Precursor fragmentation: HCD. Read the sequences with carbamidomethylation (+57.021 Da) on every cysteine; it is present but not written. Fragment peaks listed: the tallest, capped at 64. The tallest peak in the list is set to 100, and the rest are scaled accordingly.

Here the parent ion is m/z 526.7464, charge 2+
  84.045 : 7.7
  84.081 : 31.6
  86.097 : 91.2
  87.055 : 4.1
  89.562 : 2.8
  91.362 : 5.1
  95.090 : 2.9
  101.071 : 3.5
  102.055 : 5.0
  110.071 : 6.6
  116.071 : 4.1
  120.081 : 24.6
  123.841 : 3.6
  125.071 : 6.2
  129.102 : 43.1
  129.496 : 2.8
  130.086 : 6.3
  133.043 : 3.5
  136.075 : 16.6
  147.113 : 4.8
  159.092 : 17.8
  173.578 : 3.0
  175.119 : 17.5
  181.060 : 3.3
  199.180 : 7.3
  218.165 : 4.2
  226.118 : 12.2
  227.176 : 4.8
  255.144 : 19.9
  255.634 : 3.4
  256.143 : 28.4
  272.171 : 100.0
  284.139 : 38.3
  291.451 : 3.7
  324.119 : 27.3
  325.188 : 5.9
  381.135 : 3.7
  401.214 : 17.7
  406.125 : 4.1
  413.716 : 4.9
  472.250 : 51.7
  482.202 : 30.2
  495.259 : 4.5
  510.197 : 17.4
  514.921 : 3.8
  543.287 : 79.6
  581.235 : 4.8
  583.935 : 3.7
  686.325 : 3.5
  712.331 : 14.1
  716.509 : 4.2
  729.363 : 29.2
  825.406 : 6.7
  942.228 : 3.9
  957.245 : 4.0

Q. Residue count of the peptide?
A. The peptide has 9 residues.

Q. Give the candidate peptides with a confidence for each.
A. (pyro)-QDPWAAEPR (very likely)

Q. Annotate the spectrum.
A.
| m/z | ion |
|---|---|
| 84.05 | a1+ |
| 101.07 | Q immonium |
| 102.06 | E immonium |
| 159.09 | W immonium |
| 175.12 | y1+ |
| 255.14 | y2-NH3+ |
| 256.14 | internal PW-CO |
| 272.17 | y2+ |
| 284.14 | internal PW |
| 324.12 | b3+ |
| 401.21 | y3+ |
| 413.72 | y7++ |
| 472.25 | y4+ |
| 482.20 | a4+ |
| 510.20 | b4+ |
| 543.29 | y5+ |
| 581.24 | b5+ |
| 729.36 | y6+ |

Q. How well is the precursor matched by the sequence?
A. Taking 526.7434 as the calculated m/z, the error equals +5.6 ppm.